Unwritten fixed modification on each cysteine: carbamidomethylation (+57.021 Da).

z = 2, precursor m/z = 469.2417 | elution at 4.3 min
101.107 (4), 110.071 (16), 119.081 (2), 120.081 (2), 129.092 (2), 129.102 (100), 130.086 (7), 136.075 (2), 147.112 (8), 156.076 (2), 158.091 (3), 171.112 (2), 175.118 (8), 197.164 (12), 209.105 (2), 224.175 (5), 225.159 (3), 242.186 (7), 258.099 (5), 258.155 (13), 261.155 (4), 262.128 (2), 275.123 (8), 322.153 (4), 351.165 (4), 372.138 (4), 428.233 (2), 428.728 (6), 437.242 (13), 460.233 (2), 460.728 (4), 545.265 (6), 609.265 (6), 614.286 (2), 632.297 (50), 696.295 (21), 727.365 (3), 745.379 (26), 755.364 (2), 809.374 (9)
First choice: KLSSAEM(ox)R - 99%
Precursor error: -1.1 ppm
Explained intensity: 48%
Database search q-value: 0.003
Order not fixed by the main ion series: S4-E6
Annotation:
mz,ion
101.107,a1
158.091,y1-NH3
175.118,y1
224.175,b2-H2O
225.159,b2-NH3
242.186,b2
258.155,y2-CH4SO
322.153,y2
437.242,prec-CH4SO 2+
460.233,prec-H2O 2+
460.728,prec-NH3 2+
545.265,y5-CH4SO
609.265,y5
632.297,y6-CH4SO
696.295,y6
745.379,y7-CH4SO
809.374,y7

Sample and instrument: enzyme=trypsin. Fragmentation by HCD; spectra measured on Q Exactive.